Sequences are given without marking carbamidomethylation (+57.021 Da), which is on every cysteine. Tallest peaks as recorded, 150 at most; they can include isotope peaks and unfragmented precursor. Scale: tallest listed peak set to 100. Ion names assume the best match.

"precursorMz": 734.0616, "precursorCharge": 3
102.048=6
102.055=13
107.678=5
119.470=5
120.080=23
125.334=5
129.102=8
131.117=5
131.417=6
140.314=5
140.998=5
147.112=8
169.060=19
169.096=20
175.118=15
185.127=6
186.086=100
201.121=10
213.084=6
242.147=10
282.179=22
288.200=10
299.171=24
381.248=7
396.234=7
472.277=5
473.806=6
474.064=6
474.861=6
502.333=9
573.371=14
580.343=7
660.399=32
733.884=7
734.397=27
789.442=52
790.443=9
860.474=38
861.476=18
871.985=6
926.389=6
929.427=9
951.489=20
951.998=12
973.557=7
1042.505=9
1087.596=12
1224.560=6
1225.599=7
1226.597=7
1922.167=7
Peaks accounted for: 175.12 (y_1+ +R), 288.20 (y_2+ +L), 502.33 (y_4+ +TI), 573.37 (y_5+ +A), 660.40 (y_6+ +S), 789.44 (y_7+ +E), 860.47 (y_8+ +A), 973.56 (y_9+ +L), 1087.60 (y_10+ +N), 951.49 (y_18++), 186.09 (b_2+ +GQ), 299.17 (b_3+ +I), 580.34 (b_6+ +PAL), 169.06 (b_2-NH3+), 169.10 (internal PA), 185.13 (internal AL), 242.15 (internal QI), 282.18 (internal IPA), 381.25 (internal PALV), 102.06 (Imm-E), 120.08 (Imm-F), 790.44 (y_7+ iso1), 861.48 (y_8+ iso1), 952.00 (y_18++ iso1)
Putative peptide: GQIPALVDDGFNLAESATILR
Conf.: 99%
Next best: none in contention
Theoretical neutral mass: 2199.1535 Da
Explained intensity: 72%
Backbone bonds with an ion: 12 of 20
Neutral mass: 2199.163 Da

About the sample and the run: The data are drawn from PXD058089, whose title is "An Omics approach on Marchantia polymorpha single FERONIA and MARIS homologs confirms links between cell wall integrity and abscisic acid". Sample origin: Marchantia polymorpha. Enzyme: trypsin. Peptides were fragmented with HCD and the spectra were recorded on Q Exactive Plus.